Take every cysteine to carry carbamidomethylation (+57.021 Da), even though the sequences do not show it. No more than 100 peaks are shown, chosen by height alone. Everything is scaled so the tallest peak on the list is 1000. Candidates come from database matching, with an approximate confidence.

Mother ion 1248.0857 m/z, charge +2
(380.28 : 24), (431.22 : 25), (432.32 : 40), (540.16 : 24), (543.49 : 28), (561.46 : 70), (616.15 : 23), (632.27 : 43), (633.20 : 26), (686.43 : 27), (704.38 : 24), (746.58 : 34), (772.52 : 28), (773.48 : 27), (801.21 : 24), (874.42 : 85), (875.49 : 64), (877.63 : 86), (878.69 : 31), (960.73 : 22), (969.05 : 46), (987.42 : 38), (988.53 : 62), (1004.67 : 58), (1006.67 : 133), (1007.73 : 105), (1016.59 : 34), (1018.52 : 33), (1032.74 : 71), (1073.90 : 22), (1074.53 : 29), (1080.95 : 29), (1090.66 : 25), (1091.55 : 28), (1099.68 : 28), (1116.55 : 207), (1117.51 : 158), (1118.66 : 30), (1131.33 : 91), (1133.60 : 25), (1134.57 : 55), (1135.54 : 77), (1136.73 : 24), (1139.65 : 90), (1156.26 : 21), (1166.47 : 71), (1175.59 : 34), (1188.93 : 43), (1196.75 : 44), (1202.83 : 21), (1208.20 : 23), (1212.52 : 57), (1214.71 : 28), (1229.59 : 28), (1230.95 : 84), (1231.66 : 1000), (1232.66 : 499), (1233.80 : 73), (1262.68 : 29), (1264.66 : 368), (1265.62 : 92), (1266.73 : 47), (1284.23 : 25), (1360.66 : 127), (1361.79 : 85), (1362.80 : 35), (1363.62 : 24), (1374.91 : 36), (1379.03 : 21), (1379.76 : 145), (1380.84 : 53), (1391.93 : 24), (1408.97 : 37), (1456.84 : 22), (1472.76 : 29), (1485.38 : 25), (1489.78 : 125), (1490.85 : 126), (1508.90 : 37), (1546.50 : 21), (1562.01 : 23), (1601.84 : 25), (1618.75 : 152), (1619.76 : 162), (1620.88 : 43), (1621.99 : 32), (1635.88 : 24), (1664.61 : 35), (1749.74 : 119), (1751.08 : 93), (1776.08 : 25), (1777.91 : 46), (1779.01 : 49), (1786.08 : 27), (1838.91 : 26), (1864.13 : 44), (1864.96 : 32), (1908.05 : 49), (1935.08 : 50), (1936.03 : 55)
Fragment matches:
  432.32 y4
  632.27 y6
  746.58 y7
  877.63 y8
  1006.67 y9
  1135.54 y10
  1264.66 y11
  1379.76 y12
  1777.91 y15
  1134.57 y19^2
  874.42 b7
  1116.55 b9
  1231.66 b10
  1360.66 b11
  1489.78 b12
  1618.75 b13
  1749.74 b14
  1935.08 b16
  1139.65 b19^2
  988.53 y9-H2O
  1099.68 b9-NH3
  1214.71 b10-NH3
  1472.76 b12-NH3
  1601.84 b13-NH3
  878.69 y8 13C
  1007.73 y9 13C
  1117.51 b9 13C
  1136.73 y10 13C
  1232.66 b10 13C
  1265.62 y11 13C
  1361.79 b11 13C
  1380.84 y12 13C
  1619.76 b13 13C
  1779.01 y15 13C
  1936.03 b16 13C
Likeliest peptide: VKEMTERLEDEEEMNAELTAK
Posterior probability: 99%
Other candidates: none found
Elemental formula: C102H171N27O41S2; Theoretical neutral mass: 2494.1567 Da; Precursor mass error: +0.1 ppm; Stretches of unproven order: V1-K2, E3-E6, L8-E9, L18-T19, A20-K21

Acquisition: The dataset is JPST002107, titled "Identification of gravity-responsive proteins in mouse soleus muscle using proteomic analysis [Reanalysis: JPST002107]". Origin (species): Mus musculus. Peptides were produced with trypsin as the protease. These are CID spectra acquired on LTQ Orbitrap Elite. Low-resolution MS/MS; allow 0.5 m/z on fragment masses.